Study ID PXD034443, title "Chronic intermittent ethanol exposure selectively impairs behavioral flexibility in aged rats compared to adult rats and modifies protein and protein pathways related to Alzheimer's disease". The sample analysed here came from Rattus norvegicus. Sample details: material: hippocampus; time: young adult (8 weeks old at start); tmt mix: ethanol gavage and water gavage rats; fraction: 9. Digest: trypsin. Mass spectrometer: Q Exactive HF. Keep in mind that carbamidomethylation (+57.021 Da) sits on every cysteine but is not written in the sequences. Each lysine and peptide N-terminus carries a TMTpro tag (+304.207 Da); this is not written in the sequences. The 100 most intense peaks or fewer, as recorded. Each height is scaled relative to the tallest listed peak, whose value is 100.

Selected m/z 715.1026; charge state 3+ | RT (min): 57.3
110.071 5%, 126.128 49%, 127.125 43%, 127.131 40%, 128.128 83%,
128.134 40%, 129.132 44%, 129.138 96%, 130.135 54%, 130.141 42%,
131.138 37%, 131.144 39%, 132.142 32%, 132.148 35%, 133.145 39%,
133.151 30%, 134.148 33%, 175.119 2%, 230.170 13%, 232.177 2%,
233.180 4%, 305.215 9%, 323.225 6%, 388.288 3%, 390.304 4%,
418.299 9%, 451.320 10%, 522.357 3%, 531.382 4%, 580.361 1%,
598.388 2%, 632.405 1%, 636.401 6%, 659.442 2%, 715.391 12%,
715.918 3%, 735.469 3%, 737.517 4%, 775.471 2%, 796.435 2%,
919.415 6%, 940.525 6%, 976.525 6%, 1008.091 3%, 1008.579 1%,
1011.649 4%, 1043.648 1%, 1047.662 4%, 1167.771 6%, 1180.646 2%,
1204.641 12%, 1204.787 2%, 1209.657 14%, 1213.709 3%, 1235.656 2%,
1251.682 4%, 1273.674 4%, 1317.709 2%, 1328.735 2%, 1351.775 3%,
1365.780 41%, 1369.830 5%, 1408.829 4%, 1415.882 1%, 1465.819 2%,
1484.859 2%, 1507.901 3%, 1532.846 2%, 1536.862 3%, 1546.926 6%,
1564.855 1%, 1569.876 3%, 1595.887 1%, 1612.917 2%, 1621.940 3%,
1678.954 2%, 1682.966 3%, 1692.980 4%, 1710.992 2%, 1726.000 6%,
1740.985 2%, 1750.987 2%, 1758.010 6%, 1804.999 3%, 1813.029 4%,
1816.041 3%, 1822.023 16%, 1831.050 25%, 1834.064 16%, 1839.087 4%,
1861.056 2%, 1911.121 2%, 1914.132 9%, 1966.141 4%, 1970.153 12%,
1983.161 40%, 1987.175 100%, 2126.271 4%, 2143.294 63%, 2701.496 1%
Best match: IIQDSDKVNAK 90%
Explained intensity: 66%
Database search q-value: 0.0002
Fragment assignments:
| m/z | ion |
|---|---|
| 451.32 | y1 |
| 522.36 | y2 |
| 636.40 | y3 |
| 735.47 | y4 |
| 1167.77 | y5 |
| 1369.83 | y7 |
| 1484.86 | y8 |
| 1612.92 | y9 |
| 1726.00 | y10 |
| 418.30 | b1 |
| 531.38 | b2 |
| 659.44 | b3 |
| 976.53 | b6 |
| 1408.83 | b7 |
| 1507.90 | b8 |
| 1621.94 | b9 |
| 1692.98 | b10 |
| 1595.89 | y9-NH3 |
| 390.30 | a1 |
| 2143.29 | p |
| 305.22 | intact tag |
| 126.13 | tag reporter |
| 127.13 | tag reporter |
| 127.13 | tag reporter |
| 128.13 | tag reporter |
| 128.13 | tag reporter |
| 129.13 | tag reporter |
| 129.14 | tag reporter |
| 130.14 | tag reporter |
| 130.14 | tag reporter |
| 131.14 | tag reporter |
| 131.14 | tag reporter |
| 132.14 | tag reporter |
| 132.15 | tag reporter |
| 133.15 | tag reporter |
| 133.15 | tag reporter |
| 134.15 | tag reporter |